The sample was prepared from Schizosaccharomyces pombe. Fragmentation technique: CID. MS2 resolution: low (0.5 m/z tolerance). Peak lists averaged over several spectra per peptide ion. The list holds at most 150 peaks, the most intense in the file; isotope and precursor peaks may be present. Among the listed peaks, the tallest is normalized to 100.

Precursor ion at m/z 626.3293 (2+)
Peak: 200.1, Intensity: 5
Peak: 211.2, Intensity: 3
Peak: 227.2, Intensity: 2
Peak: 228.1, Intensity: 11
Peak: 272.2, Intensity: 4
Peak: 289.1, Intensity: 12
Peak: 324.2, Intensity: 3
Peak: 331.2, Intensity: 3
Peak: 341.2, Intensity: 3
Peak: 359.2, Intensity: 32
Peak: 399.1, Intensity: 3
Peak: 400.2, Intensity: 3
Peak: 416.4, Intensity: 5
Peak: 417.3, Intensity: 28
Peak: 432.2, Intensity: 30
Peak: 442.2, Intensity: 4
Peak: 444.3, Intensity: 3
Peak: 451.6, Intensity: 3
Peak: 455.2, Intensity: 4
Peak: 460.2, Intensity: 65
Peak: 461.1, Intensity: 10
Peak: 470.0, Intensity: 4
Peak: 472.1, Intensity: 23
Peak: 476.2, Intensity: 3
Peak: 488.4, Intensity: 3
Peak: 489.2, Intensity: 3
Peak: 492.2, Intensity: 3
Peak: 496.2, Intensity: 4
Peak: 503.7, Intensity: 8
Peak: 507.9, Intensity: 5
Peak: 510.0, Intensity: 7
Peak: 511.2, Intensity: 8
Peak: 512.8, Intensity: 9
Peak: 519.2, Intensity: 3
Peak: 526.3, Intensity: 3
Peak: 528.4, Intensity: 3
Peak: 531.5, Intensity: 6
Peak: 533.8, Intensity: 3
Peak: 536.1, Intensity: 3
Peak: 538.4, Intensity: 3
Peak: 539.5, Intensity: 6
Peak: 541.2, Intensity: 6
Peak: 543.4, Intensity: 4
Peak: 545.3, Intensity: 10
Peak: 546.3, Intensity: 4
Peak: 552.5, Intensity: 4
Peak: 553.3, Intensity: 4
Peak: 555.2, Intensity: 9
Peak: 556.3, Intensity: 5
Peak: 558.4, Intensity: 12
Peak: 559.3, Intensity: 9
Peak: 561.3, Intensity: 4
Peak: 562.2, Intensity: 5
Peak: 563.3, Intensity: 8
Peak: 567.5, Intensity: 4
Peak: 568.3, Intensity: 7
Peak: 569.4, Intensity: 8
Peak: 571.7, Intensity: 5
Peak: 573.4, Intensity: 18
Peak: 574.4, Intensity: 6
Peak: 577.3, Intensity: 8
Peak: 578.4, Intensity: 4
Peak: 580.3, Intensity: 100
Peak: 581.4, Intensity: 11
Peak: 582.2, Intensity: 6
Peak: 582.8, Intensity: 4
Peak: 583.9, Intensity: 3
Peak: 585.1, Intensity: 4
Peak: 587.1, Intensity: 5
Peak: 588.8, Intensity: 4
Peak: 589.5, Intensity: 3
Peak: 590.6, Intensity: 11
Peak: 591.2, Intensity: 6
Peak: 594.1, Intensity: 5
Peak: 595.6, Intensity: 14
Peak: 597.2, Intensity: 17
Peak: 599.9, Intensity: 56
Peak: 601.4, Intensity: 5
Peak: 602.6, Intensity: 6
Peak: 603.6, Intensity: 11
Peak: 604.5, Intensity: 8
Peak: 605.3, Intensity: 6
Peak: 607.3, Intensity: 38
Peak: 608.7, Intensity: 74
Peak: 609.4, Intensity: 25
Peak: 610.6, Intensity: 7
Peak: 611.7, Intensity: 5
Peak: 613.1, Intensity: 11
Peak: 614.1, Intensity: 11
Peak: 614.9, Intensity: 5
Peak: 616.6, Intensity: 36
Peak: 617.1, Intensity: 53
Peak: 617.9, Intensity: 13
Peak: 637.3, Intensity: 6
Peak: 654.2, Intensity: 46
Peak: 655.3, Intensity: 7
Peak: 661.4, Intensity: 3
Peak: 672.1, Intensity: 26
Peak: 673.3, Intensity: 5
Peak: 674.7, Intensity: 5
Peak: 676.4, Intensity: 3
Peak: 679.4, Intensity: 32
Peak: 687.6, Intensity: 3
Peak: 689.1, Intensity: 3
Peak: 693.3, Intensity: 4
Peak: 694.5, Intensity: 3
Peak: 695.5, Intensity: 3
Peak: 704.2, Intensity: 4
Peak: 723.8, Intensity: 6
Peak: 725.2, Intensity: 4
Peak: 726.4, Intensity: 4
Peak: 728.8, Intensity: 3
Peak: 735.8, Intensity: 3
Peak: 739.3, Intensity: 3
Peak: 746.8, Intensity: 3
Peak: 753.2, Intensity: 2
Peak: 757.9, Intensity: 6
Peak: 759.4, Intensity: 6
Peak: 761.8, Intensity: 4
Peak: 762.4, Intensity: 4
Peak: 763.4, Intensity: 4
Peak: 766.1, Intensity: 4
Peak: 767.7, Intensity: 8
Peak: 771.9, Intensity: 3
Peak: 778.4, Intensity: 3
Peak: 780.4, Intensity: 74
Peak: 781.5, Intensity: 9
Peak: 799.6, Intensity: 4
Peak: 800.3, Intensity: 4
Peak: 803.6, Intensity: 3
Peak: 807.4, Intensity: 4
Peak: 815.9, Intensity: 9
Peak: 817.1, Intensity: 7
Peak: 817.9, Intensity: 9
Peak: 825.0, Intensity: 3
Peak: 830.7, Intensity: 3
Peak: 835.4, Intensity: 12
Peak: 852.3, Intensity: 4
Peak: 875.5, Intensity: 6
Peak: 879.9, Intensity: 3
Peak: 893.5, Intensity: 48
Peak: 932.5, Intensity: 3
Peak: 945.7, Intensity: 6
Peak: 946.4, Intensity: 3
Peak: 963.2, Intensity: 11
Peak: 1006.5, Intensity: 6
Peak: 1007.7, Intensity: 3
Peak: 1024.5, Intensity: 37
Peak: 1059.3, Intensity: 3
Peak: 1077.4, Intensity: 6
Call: NLMLTVYQNR (99%)
Modifications: none | Molecular formula: C54H90N16O16S | Source protein: Uncharacterized oxidoreductase C26H5.09c (SPAC26H5.09c, O13991) | Position in protein: 119-128 | Taxon: Schizosaccharomyces pombe | Residues the ladder does not order: N9-R10
Marked peaks:
200.1,a2
211.2,b2-NH3
228.1,b2
289.1,y2
331.2,a3
341.2,b3-H2O
359.2,b3
417.3,y3
444.3,a4
455.2,b4-NH3
512.8,y8²⁺
545.3,a5
563.3,y4-NH3
569.4,y9²⁺
573.4,b5
574.4,b5 13C
580.3,y4
581.4,y4 13C
617.1,precursor-H2O²⁺
679.4,y5
762.4,y6-H2O
780.4,y6
781.5,y6 13C
835.4,b7
875.5,y7-H2O
893.5,y7
1006.5,y8-H2O
1024.5,y8